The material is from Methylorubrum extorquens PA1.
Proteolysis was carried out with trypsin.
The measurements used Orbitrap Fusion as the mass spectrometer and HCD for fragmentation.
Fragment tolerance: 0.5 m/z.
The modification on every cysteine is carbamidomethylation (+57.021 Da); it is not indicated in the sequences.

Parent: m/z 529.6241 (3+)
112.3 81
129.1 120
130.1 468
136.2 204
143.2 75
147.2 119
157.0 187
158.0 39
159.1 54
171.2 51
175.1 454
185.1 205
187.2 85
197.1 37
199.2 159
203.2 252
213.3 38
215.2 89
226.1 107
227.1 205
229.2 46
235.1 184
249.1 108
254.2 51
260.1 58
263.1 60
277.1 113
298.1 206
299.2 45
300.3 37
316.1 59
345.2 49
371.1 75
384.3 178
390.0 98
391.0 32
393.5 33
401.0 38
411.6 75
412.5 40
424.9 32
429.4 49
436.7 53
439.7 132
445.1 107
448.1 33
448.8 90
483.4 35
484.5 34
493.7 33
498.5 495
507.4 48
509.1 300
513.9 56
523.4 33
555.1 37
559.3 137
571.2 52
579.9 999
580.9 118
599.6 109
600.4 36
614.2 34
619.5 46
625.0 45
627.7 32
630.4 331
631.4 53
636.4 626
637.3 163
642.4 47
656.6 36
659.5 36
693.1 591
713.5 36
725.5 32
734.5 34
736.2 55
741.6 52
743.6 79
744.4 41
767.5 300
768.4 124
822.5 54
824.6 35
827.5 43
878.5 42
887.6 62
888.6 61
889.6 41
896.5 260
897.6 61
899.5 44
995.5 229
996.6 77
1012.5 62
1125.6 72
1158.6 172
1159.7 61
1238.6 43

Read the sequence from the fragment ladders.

The 3+ precursor at m/z 529.6241 corresponds to a neutral mass of 1585.850 Da.

y ladder as read from the C-terminus, with water plus a proton (19.018) as the base:
y1 147.2: +128.2 = K/Q
y? 559.3: +412.1 = a stretch that the mass alone does not identify
y? 630.4: +71.1 = A
y? 767.5: +137.1 = H
y? 896.5: +129.0 = E
y? 995.5: +99.0 = V
y? 1158.6: +163.1 = Y
Whole peptide (MH+) minus the last y ion: 428.3 = a stretch that the mass alone does not identify

Starting from a proton (1.007), the b series reads from the N-terminus:
b2 203.2: +202.2 = a mass that would fit A + M, or D + S, or T + T
b3 316.1: +112.9 = L/I

The complement of y 1158.6 lies 113.2 from b 316.1: L/I

Result: {202.2}LLYVEHA{412.1}(K/Q), incomplete where a mass is shown. Leu and Ile weigh the same, so both are written L.

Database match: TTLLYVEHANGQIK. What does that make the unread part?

Gap 202.2 -> TT (202.095)
Gap 412.1 -> NGQI (412.207)
Its calculated mass is 1585.846 Da, and the precursor gives 1585.850.

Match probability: 0.99
Assignments: y1-H2O 129.1; y1-NH3 130.1; immonium Y 136.2; y1 147.2; a2 175.1; b2-H2O 185.1; b2 203.2; b4++ 215.2; b3 316.1; y7++ 384.3; y8-H2O++ 439.7; y8++ 448.8; y9++ 498.5; y5 559.3; y10++ 579.9; y6 630.4; y6 iso1 631.4; y11++ 636.4; y12++ 693.1; y13++ 743.6; y7 767.5; y7 iso1 768.4; y8-H2O 878.5; y8 896.5; y8 iso1 897.6; y9 995.5; y9 iso1 996.6; b10-NH3 1125.6; y10 1158.6; y10 iso1 1159.7